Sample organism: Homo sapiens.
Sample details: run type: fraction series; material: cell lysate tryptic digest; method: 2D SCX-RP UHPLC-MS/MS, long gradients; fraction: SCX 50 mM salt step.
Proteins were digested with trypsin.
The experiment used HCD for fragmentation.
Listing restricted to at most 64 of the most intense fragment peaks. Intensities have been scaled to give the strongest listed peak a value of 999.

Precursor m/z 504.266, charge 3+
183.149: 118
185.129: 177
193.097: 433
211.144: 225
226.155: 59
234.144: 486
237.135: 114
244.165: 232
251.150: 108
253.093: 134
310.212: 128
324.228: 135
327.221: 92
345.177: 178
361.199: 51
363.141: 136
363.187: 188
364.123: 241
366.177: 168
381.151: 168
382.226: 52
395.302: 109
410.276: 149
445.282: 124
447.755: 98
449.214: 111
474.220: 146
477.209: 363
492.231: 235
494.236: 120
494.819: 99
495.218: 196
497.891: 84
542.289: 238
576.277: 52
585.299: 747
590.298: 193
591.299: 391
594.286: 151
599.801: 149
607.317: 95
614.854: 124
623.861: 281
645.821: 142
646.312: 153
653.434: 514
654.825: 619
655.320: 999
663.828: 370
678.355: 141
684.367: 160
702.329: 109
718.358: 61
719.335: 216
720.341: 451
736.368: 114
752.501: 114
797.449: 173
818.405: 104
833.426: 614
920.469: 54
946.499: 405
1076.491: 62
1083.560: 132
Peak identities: y11-NH3^2 655.320, y11-H2O^2 654.825, y7 833.426, y2 234.144, y6 720.341, y8 946.499, y5 591.299, y11^2 663.828, y9^2 542.289, y4 492.231, y3 363.187, y3-H2O 345.177, b2 185.129, int(QDH) 381.151, int(DHL) 366.177, y10^2 599.801, y4-H2O 474.220, b6 678.355, int(DH) 253.093, y9 1083.560, int(IQDH) 494.236, y6-H2O 702.329, int(HL) 251.150
Putative IDs: {"AIQDHLLEVEQ(deam)SK": "99%"}
Theoretical neutral mass: 1509.7675 Da; Neutral mass: 1509.776 Da; Order taken from the database: A1-I2, S12-K13